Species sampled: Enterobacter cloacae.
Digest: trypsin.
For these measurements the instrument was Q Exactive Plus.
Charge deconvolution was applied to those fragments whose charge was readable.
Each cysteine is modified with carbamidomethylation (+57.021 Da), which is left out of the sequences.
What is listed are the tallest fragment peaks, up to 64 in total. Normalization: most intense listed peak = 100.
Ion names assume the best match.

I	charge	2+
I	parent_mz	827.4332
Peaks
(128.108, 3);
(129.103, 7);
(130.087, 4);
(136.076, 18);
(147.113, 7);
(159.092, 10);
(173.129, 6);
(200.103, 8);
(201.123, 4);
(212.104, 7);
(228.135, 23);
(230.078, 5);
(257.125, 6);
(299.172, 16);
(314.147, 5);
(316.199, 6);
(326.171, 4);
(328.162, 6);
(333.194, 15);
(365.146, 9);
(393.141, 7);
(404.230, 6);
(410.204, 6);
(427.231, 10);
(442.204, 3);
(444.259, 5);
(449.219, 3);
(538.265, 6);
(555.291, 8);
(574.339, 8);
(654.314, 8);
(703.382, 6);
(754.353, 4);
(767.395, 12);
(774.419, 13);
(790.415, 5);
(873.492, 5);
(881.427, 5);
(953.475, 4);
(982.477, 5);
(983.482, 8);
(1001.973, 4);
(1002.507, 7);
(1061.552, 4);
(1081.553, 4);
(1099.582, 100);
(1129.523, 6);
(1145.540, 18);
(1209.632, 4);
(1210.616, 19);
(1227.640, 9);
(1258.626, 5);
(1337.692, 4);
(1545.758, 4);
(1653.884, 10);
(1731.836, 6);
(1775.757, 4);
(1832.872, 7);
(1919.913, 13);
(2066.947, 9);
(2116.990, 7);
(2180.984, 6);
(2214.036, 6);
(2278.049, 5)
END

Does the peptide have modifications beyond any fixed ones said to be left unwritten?
None.

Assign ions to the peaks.
y1-H2O at 129.103, y1-NH3 at 130.087, y1 at 147.113, W immonium at 159.092, int AQ at 200.103, b2 at 228.135, int QQ at 257.125, b3 at 299.172, int NAQ at 314.147, int PEV at 326.171, int AQQ at 328.162, y2 at 333.194, b4-NH3 at 410.204, b4 at 427.231, int NAQQ at 442.204, b5-NH3 at 538.265, b5 at 555.291, y4 at 574.339, int PEVAEQ at 654.314, y5 at 703.382, y6 at 774.419, y7 at 873.492, y9 at 1099.582, y10-H2O at 1209.632, y10-NH3 at 1210.616, y10 at 1227.640, y11-H2O at 1337.692

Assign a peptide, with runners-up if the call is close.
LNAQQPEVAEQLWK
Reliability: secure

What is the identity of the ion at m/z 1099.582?
For m/z 1099.582, the assignment is y9: the last 9 residues (PEVAEQLWK), charge 1+.